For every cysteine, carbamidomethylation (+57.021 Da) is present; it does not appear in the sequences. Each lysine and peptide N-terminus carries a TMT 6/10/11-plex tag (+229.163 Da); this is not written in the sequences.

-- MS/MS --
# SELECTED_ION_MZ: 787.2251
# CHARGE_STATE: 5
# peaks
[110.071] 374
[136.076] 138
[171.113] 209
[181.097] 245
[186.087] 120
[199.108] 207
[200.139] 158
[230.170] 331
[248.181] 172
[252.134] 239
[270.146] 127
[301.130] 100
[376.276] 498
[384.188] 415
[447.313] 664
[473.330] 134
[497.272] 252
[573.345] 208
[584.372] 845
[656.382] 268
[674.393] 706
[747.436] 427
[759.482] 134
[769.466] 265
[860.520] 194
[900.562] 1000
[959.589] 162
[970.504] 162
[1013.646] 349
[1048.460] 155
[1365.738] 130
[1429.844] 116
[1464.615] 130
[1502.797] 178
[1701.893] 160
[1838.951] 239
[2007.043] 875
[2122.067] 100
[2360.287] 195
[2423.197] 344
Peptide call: TLETLLLPTANISDVDPAHAQHYQDVLYHAK
Est. probability: 99%
PTMs: only the fixed ones | Mass error: +0.1 ppm | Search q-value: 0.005 | Source protein: Ras GTPase-activating-like protein IQGAP2 (IQGAP2, Q13576) | Protein positions: 472-502 | Species: Homo sapiens | Observed mass: 3931.089 Da | Order not shown by the fragments: T1-E3, P8-I12, S13-V15, P17-A18, A20-Q21, Y23-D25
Peaks accounted for:
H immonium 110.071
Y immonium 136.076
internal-PT-28 171.113
internal-PT-18 181.097
internal-AN 186.087
internal-PT 199.108
intact tag 230.170
internal-PTA-18 252.134
internal-PTA 270.146
internal-HY 301.130
y1 376.276
internal-PTAN 384.188
y2 447.313
internal-PTANI 497.272
b3 573.345
y3 584.372
b4-18 656.382
b4 674.393
y4 747.436
b5-18 769.466
y5 860.520
b6 900.562
y6 959.589
b7 1013.646
y9 1365.738
y10 1502.797
y12 1701.893
y13 1838.951
y15 2007.043
y16 2122.067
y19 2423.197

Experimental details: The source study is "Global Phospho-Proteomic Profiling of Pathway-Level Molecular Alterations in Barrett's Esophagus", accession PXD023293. The sample was prepared from Homo sapiens. Proteolysis: trypsin. Measured on Q Exactive HF-X. The software merged each recognised isotope cluster into one peak at charge 1.